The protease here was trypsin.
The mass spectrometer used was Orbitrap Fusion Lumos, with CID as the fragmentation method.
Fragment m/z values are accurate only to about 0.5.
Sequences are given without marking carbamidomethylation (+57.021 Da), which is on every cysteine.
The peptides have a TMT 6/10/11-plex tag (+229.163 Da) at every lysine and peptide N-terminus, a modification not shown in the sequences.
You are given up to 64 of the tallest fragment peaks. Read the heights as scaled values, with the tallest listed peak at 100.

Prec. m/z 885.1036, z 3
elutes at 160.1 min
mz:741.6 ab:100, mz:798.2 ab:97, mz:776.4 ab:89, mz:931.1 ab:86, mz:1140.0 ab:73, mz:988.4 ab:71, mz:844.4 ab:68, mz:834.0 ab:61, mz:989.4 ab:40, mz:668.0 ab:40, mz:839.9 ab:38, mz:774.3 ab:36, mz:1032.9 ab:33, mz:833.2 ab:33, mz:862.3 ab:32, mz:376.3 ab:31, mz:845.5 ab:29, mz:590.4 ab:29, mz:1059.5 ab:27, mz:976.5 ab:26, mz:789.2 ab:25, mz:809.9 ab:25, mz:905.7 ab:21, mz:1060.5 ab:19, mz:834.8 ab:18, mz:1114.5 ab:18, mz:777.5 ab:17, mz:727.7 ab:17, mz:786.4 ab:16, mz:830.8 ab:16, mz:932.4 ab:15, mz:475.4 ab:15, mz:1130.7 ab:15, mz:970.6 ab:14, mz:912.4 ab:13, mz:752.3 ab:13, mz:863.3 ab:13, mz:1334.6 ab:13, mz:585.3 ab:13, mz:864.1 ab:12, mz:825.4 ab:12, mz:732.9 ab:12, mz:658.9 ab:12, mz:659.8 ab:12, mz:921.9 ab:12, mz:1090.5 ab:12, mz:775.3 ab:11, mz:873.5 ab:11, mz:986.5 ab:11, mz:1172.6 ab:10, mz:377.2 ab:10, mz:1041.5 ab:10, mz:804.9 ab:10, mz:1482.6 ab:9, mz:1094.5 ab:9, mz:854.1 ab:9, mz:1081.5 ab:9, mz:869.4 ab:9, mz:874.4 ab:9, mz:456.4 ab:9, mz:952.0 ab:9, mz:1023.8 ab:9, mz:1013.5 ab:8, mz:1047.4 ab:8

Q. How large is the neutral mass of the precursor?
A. The value is 2652.289 Da, the product of (m/z − 1.00728) and 3.

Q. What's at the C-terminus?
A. Arginine [R].

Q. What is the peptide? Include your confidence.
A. ILEYNNENDFLAGSPDAAIDSR (confidence 99%)

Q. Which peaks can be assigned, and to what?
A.
377.2	y3
456.4	b2
585.3	b3
668.0	b9^2
798.2	b11^2
833.2	b12^2
844.4	y8
845.5	y8 M+1
862.3	b13^2 or b5
905.7	b14^2
976.5	b6
988.4	y10
989.4	y10 M+1
1059.5	y11
1060.5	y11 M+1
1090.5	y20-18^2
1172.6	y12
1334.6	b9

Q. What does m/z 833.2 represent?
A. mz=833.2; ion=b12^2; description=the first 12 residues (ILEYNNENDFLA), charge 2+

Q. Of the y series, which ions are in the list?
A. y3, y8, y10, y11 and y12.

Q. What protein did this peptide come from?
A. RNA-binding protein MEX3A (MEX3A, A1L020), residues 295 to 316.